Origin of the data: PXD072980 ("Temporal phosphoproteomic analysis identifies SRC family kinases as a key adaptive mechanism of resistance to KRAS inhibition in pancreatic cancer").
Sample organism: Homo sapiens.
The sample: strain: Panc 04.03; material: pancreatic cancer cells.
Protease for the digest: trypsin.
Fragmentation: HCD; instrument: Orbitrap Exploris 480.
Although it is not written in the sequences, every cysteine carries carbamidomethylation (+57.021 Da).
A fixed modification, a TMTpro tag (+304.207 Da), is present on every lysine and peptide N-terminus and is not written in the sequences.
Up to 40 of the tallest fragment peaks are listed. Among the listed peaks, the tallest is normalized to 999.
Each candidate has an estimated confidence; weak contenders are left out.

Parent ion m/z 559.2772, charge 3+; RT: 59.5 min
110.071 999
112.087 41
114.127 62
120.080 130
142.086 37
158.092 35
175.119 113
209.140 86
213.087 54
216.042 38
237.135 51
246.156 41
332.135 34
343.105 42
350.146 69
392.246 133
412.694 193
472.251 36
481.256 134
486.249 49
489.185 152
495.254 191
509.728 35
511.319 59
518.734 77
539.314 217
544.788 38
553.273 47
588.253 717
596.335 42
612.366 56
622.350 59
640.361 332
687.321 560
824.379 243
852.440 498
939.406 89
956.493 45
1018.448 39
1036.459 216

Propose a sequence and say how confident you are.
1. SFTPDHVVY(+79.97)AR 0.99

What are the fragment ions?
175.119 y1 | 246.156 y2 | 489.185 y3 | 588.253 y4 | 687.321 y5 | 824.379 y6 | 412.694 y6^2 | 939.406 y7 | 1036.459 y8 | 518.734 y8^2 | 392.246 b1 | 539.314 b2 | 640.361 b3 | 852.440 b5 | 495.254 b6^2 | 544.788 b7^2 | 158.092 y1-NH3 | 1018.448 y8-H2O | 509.728 y8-H2O^2 | 622.350 b3-H2O | 486.249 b6-H2O^2 | 511.319 a2 | 612.366 a3 | 553.273 p-H2O^3 | 209.140 int. HV-CO | 213.087 int. PD | 237.135 int. HV | 343.105 int. VY(+79.97) | 350.146 int. PDH | 110.071 Imm-H | 112.087 Imm-R-NH3 | 120.080 Imm-F | 216.042 Imm-Y(ph)

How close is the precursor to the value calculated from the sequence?
Calculated m/z: 559.2770; error: +0.4 ppm.

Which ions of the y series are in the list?
y1, y2, y3, y4, y5, y6, y7 and y8.